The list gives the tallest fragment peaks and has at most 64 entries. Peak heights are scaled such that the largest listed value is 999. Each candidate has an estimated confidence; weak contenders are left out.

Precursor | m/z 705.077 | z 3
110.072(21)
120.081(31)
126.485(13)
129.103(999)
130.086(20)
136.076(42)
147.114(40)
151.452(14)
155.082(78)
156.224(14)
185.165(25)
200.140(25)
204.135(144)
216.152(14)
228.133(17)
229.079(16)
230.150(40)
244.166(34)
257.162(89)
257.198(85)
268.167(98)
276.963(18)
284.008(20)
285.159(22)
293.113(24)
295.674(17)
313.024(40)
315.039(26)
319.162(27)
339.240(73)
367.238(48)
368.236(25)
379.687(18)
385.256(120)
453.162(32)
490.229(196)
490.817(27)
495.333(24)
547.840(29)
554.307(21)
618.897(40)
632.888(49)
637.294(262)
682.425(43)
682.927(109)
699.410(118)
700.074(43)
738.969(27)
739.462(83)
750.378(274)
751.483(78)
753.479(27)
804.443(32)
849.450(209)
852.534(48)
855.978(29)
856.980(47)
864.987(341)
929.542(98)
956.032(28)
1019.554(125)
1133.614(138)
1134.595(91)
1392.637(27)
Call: GAKKPGLVTKNGLVLFGNDGK
Conf.: almost certain
Competing matches: -
Molecular formula: C95H161N27O27
Explained intensity: 73%
Protein match: Mitochondrial 10-formyltetrahydrofolate dehydrogenase (ALDH1L2, Q3SY69)
Protein positions: 286-306
Neutral mass: 2112.209 Da
Stretches of unproven order: G1-K3, P5-V8, G12-L13, G17-N18
Matched peaks: 120.081 -> imm. F, 129.103 -> y1-H2O, 130.086 -> y1-NH3, 147.114 -> y1, 155.082 -> int(PG), 200.140 -> int(AK), 204.135 -> y2, 230.150 -> int(TK), 257.162 -> b3, 257.198 -> int(KK), 268.167 -> int(PGL), 285.159 -> int(NGL), 319.162 -> y3, 385.256 -> b4, 490.229 -> y5, 490.817 -> b10++, 547.840 -> b11++, 632.888 -> b13++, 637.294 -> y6, 682.425 -> b14++, 699.410 -> precursor-NH3+++, 738.969 -> b15++, 750.378 -> y7, 751.483 -> b8, 849.450 -> y8, 852.534 -> b9, 855.978 -> y17-H2O++, 864.987 -> y17++, 1019.554 -> y10

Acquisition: Sample organism: Homo sapiens. For digestion, trypsin was used. Fragmentation by HCD.